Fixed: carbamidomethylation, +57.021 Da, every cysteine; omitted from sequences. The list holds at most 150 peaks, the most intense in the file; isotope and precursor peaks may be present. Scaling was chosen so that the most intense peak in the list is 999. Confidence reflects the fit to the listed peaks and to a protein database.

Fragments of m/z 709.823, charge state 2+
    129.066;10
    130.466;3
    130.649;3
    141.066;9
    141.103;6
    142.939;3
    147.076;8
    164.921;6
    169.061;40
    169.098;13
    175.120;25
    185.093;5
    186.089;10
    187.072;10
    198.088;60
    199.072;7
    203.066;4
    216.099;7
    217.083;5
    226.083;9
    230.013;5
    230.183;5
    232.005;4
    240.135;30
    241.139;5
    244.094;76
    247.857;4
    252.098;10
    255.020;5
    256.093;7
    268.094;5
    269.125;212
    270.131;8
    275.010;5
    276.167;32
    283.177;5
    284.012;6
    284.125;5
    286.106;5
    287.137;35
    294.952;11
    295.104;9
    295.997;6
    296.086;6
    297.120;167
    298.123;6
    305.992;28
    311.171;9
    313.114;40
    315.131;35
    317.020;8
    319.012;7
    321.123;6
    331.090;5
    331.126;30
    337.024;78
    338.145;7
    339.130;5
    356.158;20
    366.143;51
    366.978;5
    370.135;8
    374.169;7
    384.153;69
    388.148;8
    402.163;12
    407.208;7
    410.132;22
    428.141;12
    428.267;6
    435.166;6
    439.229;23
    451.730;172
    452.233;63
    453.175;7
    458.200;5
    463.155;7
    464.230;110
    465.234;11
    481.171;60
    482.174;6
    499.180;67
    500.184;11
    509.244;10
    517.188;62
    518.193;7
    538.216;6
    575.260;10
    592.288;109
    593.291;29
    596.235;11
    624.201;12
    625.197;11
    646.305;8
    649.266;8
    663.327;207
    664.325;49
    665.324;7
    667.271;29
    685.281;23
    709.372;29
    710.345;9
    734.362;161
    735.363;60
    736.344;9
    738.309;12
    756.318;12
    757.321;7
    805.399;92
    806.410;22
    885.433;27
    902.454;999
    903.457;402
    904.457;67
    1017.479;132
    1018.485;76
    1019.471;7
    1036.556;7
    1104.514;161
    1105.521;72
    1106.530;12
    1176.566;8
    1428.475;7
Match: EGGASDPAAAQGMTR, probability 0.99
Modified residues: none | Molecular formula: C55H91N19O23S | Monoisotopic mass: 1417.6256 Da | Protein match: Complexin-4 (CPLX4, Q7Z7G2) | Protein positions: 28-42 | Protein's organism: Homo sapiens | Precursor neutral mass: 1417.631 Da | Stretches of unproven order: E1-G2
Peak annotations:
902.454: y9
903.457: y9 M+1
663.327: y6
451.730: y9^2
297.120: b4-H2O
1104.514: y11
734.362: y7
1017.479: y10
464.230: y4
592.288: y5
805.399: y8
244.094: b3
1018.485: y10 M+1
1105.521: y11 M+1
384.153: b5-H2O
499.180: b6-H2O
904.457: y9 M+2
452.233: y9^2 M+1
517.188: b6
735.363: y7 M+1
664.325: y6 M+1
169.061: b2-H2O
287.137: a4
315.131: b4
276.167: y2
240.135: int PAA
331.126: int GASD
593.291: y5 M+1
667.271: b8-H2O
885.433: y9-NH3
175.120: y1
439.229: int PAAAQ
685.281: b8
169.098: int PA
402.163: b5
738.309: b9-H2O
756.318: b9
1106.530: y11 M+2
465.234: y4 M+1
500.184: b6-H2O M+1
596.235: b7-H2O
129.066: int GA
575.260: y5-NH3
509.244: y10^2
186.089: int QG
187.072: b2
311.171: int PAAA
226.083: b3-H2O
646.305: y6-NH3
518.193: b6 M+1
407.208: y3
665.324: y6 M+2
757.321: b9 M+1
374.169: a5
216.099: a3
298.123: b4-H2O M+1
141.103: int PA-CO
284.125: int DPA
241.139: int PAA M+1
203.066: int SD

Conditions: The sample was sourced from Homo sapiens. MS/MS fragmentation: HCD.